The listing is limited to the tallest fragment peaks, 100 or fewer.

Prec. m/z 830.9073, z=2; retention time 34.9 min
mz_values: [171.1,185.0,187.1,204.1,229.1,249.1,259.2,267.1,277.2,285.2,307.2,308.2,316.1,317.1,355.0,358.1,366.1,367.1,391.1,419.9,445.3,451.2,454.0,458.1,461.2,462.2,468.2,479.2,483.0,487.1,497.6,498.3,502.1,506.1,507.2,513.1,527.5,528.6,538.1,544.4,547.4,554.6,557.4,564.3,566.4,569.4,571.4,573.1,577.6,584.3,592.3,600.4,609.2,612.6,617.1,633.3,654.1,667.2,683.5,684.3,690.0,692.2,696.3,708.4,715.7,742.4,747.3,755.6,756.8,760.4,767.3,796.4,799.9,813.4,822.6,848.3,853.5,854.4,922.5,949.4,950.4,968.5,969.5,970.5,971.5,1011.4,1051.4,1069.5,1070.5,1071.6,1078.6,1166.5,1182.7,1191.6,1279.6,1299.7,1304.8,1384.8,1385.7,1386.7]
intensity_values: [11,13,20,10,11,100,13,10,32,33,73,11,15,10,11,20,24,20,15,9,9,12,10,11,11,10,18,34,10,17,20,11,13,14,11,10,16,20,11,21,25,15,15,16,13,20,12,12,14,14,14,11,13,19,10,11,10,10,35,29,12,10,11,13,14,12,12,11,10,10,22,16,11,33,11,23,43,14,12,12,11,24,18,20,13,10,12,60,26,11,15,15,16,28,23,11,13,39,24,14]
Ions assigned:
  204.1 y2
  468.2 y4
  569.4 y5
  683.5 y6
  796.4 y7
  853.5 y8
  968.5 y9
  1069.5 y10
  1182.7 y11
  1384.8 y13
  277.2 b2
  479.2 b4
  592.3 b5
  187.1 y2-NH3
  1279.6 y12-H2O
  259.2 b2-H2O
  461.2 b4-H2O
  249.1 a2
  564.3 a5
  451.2 a4 or y4-NH3
  854.4 y8 isotope
  969.5 y9 isotope
  1070.5 y10 isotope
  1385.7 y13 isotope
Potential peptides:
* IYSDLTDGINTTYGK | 99%
Mods: none | Formula: C73H113N17O27 | Intensity explained: 36% | Bond coverage: 10 of 14 | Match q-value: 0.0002 | Protein match: Chitinase II (Ccel_2893, B8I887) | Species: Ruminiclostridium cellulolyticum | Measured neutral mass: 1659.800 Da | Stretches of unproven order: I1-Y2, S3-D4, T12-Y13, G14-K15

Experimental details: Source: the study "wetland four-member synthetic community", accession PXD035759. Sample conditions: organism: Ruminiclostridium cellulolyticum + Desulfovibrio vulgaris + Methanospirillum hungatei + Methanosaeta concilii; strain: H10 + Hildenborough + JF-1 + GP6; material: cells (quad-culture cell pellet); medium: modified VM medium with 10 g/L cellulose. Proteolytic enzyme: trypsin. Instrument: LTQ Orbitrap Elite; fragmentation: HCD. Low-resolution MS/MS; allow 0.5 m/z on fragment masses.